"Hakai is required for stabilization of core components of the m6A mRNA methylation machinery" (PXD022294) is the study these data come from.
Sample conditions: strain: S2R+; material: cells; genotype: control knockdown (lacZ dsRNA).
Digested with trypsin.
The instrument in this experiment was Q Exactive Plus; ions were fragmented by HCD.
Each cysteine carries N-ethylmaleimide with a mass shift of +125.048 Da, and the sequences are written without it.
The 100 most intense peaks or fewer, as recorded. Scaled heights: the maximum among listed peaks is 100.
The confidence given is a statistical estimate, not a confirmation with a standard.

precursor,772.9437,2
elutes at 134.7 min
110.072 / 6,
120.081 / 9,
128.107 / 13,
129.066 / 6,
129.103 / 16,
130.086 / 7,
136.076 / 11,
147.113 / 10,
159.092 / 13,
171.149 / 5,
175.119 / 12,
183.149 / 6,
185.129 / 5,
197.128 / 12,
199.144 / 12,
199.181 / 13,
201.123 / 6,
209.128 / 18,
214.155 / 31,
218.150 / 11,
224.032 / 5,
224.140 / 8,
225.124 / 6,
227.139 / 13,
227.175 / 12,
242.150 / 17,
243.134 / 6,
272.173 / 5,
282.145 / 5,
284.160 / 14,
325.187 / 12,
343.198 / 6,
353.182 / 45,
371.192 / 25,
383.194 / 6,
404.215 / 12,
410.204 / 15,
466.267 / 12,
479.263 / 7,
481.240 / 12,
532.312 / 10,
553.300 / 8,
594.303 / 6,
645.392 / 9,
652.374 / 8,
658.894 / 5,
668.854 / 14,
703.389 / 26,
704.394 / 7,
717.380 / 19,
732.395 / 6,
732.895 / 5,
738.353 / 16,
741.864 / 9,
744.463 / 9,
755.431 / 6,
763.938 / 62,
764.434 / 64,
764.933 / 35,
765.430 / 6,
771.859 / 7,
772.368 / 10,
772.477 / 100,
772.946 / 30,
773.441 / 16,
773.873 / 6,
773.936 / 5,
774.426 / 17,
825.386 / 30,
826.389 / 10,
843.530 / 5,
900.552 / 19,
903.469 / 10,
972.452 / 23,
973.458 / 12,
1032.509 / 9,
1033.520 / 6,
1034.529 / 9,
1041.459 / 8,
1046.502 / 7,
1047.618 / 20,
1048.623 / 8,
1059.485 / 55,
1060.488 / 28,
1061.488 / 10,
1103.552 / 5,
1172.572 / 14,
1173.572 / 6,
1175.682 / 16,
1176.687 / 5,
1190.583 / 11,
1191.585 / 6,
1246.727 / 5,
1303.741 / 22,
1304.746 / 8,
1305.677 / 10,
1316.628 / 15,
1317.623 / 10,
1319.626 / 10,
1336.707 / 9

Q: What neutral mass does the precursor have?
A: Taking the proton mass 1.00728 off the m/z and then multiplying by 2 gives 1543.873 Da.

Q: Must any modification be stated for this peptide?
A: None.

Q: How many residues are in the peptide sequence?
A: 16 residues long.

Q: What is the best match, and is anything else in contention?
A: QLGAGAFGVVLKGEAK (confidence 0.99)

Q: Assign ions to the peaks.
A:
imm. F: 120.081
int(GA): 129.066
y1-H2O: 129.103
y1-NH3: 130.086
y1: 147.113
int(VV-CO): 171.149
int(VV): 199.144
y2-NH3: 201.123
a2: 214.155
y2: 218.150
b2-H2O: 224.140
b2-NH3: 225.124
b2: 242.150
b3-NH3: 282.145
b4-NH3: 353.182
y4: 404.215
b5-NH3: 410.204
b6-NH3: 481.240
y5: 532.312
y6: 645.392
y14²⁺: 652.374
y7: 744.463
prec-H2O²⁺: 763.938
prec-NH3²⁺: 764.434
prec-NH3²⁺ 13C: 764.933
prec-NH3²⁺ 13C2: 765.430
prec²⁺: 772.946
prec²⁺ 13C: 773.441
prec²⁺ 13C2: 773.936
y8: 843.530
y9: 900.552
y10: 1047.618
y10 13C: 1048.623
y12: 1175.682
y12 13C: 1176.687
y13: 1246.727
y14: 1303.741
y14 13C: 1304.746

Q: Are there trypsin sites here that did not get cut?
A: n = 1; after K12.

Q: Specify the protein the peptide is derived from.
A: PDGF- and VEGF-receptor related, isoform J (Pvr, E1JHB7), residues 940 to 955 (other genes whose proteins hold it: 1).